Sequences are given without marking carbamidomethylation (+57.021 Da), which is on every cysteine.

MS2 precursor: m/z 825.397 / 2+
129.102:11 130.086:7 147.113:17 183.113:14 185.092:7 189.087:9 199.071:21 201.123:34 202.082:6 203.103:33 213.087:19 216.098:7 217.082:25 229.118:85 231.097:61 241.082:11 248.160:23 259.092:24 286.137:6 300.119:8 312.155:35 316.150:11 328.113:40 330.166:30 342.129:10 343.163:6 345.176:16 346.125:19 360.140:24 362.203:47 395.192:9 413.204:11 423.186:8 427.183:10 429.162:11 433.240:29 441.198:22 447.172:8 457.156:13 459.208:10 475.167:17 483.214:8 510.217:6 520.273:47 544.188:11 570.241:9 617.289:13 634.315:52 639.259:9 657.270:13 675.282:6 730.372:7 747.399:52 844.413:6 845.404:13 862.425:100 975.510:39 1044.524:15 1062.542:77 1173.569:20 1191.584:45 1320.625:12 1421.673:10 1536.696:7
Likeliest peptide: IDTEESIDLNSANTK (confidence 99%)
Formula: C67H112N18O30
Calculated monoisotopic mass: 1648.7792 Da
Explained intensity: 90%
Backbone bonds with an ion: 14 of 14
Precursor neutral mass: 1648.779 Da
Residues whose order the peaks leave open: none
Peak assignments: y(1) (147.113) | y(2) (248.160) | y(3) (362.203) | y(4) (433.240) | y(5) (520.273) | y(6) (634.315) | y(7) (747.399) | y(8) (862.425) | y(9) (975.510) | y(10) (1062.542) | y(11) (1191.584) | y(12) (1320.625) | y(13) (1421.673) | y(14) (1536.696) | b(2) (229.118) | b(3) (330.166) | b(4) (459.208) | b(6) (675.282) | y(1)-18 (129.102) | y(1)-17 (130.086) | y(3)-17 (345.176) | y(6)-17 (617.289) | y(7)-17 (730.372) | y(8)-18 (844.413) | y(8)-17 (845.404) | y(10)-18 (1044.524) | y(11)-18 (1173.569) | b(3)-18 (312.155) | b(4)-18 (441.198) | b(5)-18 (570.241) | b(6)-18 (657.270) | a(2) (201.123) | internal DT-28 (189.087) | internal DT-18 (199.071) | internal NS (202.082) | internal TE-28 (203.103) | internal TE-18 (213.087) | internal NT (216.098) | internal DT (217.082) | internal TE (231.097) | internal EE-18 (241.082) | internal EE (259.092) | internal SID (316.150) | internal DTE-18 (328.113) | internal TEE-18 (342.129) | internal DLN (343.163) | internal DTE (346.125) | internal TEE (360.140) | internal TEES (447.172) | internal DTEE (475.167)

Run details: Species listed for the study: Spodoptera frugiperda and Trichoplusia ni. Recorded for this sample: strain: Sf21; material: cells; extract: tryptic peptides, high pH reversed-phase prefractionated; method: MaxQuant Andromeda peak list, HCD FTMS. The digest was prepared with trypsin. Fragment peaks have been charge-reduced to 1+ wherever their charge could be determined.